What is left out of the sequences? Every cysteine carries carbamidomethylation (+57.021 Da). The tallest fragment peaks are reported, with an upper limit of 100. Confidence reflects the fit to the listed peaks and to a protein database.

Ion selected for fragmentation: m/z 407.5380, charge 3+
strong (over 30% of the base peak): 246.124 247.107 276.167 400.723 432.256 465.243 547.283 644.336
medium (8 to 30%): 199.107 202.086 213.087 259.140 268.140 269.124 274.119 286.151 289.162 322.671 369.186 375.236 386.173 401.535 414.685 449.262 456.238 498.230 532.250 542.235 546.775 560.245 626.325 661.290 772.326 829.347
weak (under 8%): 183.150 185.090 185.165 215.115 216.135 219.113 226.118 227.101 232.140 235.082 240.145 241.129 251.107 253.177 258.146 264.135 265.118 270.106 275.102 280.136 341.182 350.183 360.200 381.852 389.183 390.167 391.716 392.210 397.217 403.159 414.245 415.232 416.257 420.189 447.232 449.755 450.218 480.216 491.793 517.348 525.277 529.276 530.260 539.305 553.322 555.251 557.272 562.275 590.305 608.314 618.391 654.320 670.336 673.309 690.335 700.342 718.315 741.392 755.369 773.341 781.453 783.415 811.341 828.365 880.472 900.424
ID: QYERPDGVTR
P(correct): 0.99
Mods: none
Molecular formula: C51H81N17O18
Matched intensity: 58%
Bonds covered: 8 of 9
From protein: Acetyl-CoA carboxylase (LMXM_30_2970, E9B297)
Position in protein: 755-764
Taxon: Leishmania mexicana
What each peak is: 185.090 [int(PD-CO)]; 213.087 [int(PD)]; 258.146 [int(GVT)]; 259.140 [y2-NH3]; 264.135 [a2]; 268.140 [int(ER-H2O)]; 274.119 [b2-H2O]; 275.102 [b2-NH3]; 276.167 [y2]; 280.136 [b4-H2O 2+]; 286.151 [int(ER)]; 322.671 [y6 2+]; 369.186 [int(RPD)]; 375.236 [y3]; 386.173 [b6-H2O 2+]; 391.716 [y7-H2O 2+]; 392.210 [y7-NH3 2+]; 400.723 [y7 2+]; 401.535 [precursor-H2O 3+]; 403.159 [b3-H2O]; 414.245 [y4-H2O]; 414.685 [b7-H2O 2+]; 415.232 [y4-NH3]; 432.256 [y4]; 456.238 [y8-H2O 2+]; 465.243 [y8 2+]; 498.230 [int(ERPD)]; 529.276 [y5-H2O]; 530.260 [y5-NH3]; 546.775 [y9 2+]; 547.283 [y5]; 560.245 [b4-NH3]; 626.325 [y6-H2O]; 644.336 [y6]; 772.326 [b6-NH3]; 783.415 [y7-NH3]; 828.365 [b7-H2O]; 829.347 [b7-NH3]

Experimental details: The biological material was derived from Leishmania mexicana MHOM/GT/2001/U1103. The sample: strain: MHOM/GT/2001/U1103 Cas9 T7; material: flagellar skeletons (axonemes) of promastigotes; genotype: parental (Cas9 T7); extract: detergent- and salt-insoluble flagellar skeleton fraction. Digestion of the proteins employed trypsin. Acquisition: HCD on Q Exactive.